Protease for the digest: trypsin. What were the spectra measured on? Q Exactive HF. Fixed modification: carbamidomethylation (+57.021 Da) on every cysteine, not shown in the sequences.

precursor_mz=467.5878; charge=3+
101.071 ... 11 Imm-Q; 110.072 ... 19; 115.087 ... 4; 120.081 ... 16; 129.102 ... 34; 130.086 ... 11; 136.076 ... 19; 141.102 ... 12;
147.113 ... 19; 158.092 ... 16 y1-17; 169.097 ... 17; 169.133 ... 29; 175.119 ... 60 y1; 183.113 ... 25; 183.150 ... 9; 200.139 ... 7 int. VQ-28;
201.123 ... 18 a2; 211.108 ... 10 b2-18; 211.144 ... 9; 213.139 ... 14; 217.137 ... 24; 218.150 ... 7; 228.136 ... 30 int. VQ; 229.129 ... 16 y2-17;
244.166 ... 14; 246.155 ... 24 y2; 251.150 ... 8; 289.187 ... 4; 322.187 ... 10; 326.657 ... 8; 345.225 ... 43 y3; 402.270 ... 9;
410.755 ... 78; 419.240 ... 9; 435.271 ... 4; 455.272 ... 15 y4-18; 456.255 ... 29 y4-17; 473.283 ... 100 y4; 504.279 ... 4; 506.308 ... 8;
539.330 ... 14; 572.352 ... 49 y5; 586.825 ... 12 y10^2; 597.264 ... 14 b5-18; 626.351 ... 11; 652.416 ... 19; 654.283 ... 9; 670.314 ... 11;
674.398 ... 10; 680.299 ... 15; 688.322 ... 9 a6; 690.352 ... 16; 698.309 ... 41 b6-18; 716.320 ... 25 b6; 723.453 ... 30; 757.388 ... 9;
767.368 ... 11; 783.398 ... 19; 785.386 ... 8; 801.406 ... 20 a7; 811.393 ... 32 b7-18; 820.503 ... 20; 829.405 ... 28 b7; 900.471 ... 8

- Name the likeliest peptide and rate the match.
  EVDRDTLVQVAR (0.99)

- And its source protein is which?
  T-complex protein 1 subunit zeta (DPMN_011215, A0A9D4N4L4), residues 142 to 153.